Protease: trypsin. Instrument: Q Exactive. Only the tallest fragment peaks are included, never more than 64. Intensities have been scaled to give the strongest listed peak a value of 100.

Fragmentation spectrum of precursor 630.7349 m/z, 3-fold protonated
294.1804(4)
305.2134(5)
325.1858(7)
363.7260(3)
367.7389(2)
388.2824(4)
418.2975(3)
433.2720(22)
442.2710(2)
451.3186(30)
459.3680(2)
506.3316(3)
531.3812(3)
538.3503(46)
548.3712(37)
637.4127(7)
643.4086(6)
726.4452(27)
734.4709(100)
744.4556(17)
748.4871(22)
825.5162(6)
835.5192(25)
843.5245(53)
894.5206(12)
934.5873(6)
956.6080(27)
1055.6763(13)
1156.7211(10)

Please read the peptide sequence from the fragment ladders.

The 3+ precursor ion, m/z 630.7349, has neutral mass 1889.183 Da.

Series: y; read from: C-terminus; start: water plus a proton (19.018):
y1 451.3186: +432.3008 = K(+304.21)
y2 538.3503: +87.0317 = S
y3 637.4127: +99.0624 = V
y4 734.4709: +97.0582 = P
y5 835.5192: +101.0483 = T
y6 934.5873: +99.0681 = V
Delta (MH+ - last y): 955.60 = an unassigned stretch

From a start of one proton (1.007), the b ions read from the N-terminal end:
b1 433.2720: +432.2647 = Q with the terminal +304.21
b3 643.4086: +210.1366 = tentatively L/I + P, order unknown
b4 744.4556: +101.0470 = T
b5 843.5245: +99.0689 = V
b6 956.6080: +113.0835 = L/I
b7 1055.6763: +99.0683 = V
b8 1156.7211: +101.0448 = T

These singly charged ions give only part of the sequence: (+304.21)-Q(210.1366 Da)TVLVTPVSK(+304.21). Leu and Ile weigh the same, so both are written L.

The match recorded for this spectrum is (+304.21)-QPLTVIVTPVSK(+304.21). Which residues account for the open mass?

- PL: calculated 210.137, observed 210.1366
The whole peptide comes to 1889.185 Da, against 1889.183 measured.

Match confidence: secure
Peak identities:
m/z 451.32: y1
m/z 538.35: y2
m/z 637.41: y3
m/z 734.47: y4
m/z 367.74: y4++
m/z 835.52: y5
m/z 934.59: y6
m/z 433.27: b1
m/z 643.41: b3
m/z 744.46: b4
m/z 843.52: b5
m/z 956.61: b6
m/z 1055.68: b7
m/z 1156.72: b8
m/z 726.45: b4-H2O
m/z 825.52: b5-H2O
m/z 305.21: cleaved tag